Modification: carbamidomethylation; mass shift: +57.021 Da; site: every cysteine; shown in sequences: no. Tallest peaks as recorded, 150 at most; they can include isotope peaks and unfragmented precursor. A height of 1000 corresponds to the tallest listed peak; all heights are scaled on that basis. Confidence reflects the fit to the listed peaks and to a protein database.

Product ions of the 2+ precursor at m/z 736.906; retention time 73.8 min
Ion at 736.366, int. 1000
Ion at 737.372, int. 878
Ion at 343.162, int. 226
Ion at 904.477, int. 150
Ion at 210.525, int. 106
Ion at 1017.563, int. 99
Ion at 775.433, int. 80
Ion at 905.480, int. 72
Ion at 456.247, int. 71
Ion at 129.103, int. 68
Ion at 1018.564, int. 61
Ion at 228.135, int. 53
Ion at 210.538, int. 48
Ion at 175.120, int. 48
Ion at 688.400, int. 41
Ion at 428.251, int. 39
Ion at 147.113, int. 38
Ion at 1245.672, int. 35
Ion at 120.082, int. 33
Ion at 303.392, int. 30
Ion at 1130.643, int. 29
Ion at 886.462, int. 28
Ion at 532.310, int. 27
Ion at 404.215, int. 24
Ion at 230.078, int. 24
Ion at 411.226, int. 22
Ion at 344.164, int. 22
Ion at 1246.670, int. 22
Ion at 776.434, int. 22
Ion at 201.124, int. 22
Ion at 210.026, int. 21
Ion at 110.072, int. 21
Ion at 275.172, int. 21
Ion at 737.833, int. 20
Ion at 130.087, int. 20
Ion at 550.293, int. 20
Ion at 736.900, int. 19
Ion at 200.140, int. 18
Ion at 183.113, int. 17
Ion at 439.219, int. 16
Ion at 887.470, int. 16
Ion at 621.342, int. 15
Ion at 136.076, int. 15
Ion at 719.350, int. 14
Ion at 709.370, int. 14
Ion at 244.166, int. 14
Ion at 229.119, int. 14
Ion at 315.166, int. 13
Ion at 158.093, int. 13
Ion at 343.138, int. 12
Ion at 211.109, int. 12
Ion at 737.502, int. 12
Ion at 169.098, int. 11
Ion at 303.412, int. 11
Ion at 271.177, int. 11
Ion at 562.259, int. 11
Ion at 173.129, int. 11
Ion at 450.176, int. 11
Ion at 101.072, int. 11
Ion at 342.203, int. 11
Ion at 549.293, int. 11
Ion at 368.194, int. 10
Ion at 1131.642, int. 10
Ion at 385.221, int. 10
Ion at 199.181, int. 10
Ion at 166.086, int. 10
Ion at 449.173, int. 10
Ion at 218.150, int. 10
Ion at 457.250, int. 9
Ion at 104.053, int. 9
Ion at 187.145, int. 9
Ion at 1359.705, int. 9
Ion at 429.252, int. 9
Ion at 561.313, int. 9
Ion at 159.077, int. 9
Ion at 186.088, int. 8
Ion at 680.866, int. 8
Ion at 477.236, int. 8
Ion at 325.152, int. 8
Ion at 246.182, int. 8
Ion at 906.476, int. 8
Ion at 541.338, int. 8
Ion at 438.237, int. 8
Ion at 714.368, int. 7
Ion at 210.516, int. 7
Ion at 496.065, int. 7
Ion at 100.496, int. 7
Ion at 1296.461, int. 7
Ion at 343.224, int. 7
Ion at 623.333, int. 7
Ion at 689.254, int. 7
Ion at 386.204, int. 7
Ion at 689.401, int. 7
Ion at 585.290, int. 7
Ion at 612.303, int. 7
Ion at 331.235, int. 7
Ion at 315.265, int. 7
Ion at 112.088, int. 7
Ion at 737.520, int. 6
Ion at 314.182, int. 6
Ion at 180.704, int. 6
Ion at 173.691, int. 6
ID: INDLIESGVKEGAK
Assignment confidence: 99%
Chemical formula: C63H109N17O23
Monoisotopic mass: 1471.7882 Da
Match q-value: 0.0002
Annotated peaks: y(1)-H2O at 129.103 | y(1)-NH3 at 130.087 | y(1) at 147.113 | a(2) at 200.140 | y(2)-NH3 at 201.124 | b(2)-NH3 at 211.109 | y(2) at 218.150 | b(2) at 228.135 | int(DL) at 229.119 | int(ND) at 230.078 | y(3) at 275.172 | a(3) at 315.166 | b(3)-H2O at 325.152 | int(DLI) at 342.203 | b(3) at 343.162 | b(3) iso1 at 344.164 | y(4)-H2O at 386.204 | y(4) at 404.215 | a(4) at 428.251 | a(4) iso1 at 429.252 | b(4)-H2O at 438.237 | b(4)-NH3 at 439.219 | b(4) at 456.247 | b(4) iso1 at 457.250 | y(5) at 532.310 | y(7) at 688.400 | y(7) iso1 at 689.401 | p²⁺ at 736.900 | y(8) at 775.433 | y(8) iso1 at 776.434 | y(9)-H2O at 886.462 | y(9)-H2O iso1 at 887.470 | y(9) at 904.477 | y(9) iso1 at 905.480 | y(9) iso2 at 906.476 | y(10) at 1017.563 | y(10) iso1 at 1018.564 | y(11) at 1130.643 | y(11) iso1 at 1131.642 | y(12) at 1245.672 | y(12) iso1 at 1246.670 | y(13) at 1359.705

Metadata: The sample originates from Drosophila melanogaster. Proteins were cut into peptides with trypsin. Acquired with HCD fragmentation.